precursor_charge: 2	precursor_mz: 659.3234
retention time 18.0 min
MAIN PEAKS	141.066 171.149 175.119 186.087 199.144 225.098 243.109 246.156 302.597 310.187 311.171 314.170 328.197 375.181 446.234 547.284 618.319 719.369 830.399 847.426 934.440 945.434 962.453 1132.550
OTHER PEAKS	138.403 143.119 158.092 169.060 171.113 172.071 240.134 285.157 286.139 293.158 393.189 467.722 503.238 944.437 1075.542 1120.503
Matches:
#1 ANGLDQTATAEAR (99%)
Mods: none | Theoretical neutral mass: 1316.6321 Da | Explained intensity: 70% | Bonds covered: 10 of 12 | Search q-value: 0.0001 | Taxon: Aspergillus brasiliensis | Measured neutral mass: 1316.632 Da
Interpreted peaks:
175.119  y1
246.156  y2
446.234  y4
547.284  y5
618.319  y6
719.369  y7
847.426  y8
962.453  y9
1075.542  y10
1132.550  y11
186.087  b2
243.109  b3
830.399  y8-NH3
944.437  y9-H2O
945.434  y9-NH3
169.060  b2-NH3
225.098  b3-H2O
158.092  a2
143.119  internal GL-CO
171.113  internal GL
172.071  internal NG
285.157  internal NGL
286.139  internal GLD

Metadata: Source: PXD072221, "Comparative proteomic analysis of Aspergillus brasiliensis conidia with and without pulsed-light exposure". The sample was obtained from Aspergillus brasiliensis CBS 101740. The sample: strain: CBS 101740; material: conidia; treatment: untreated control; dose: 0 J/cm2. The proteins were cleaved with trypsin. Tandem mass spectra were obtained on Q Exactive HF.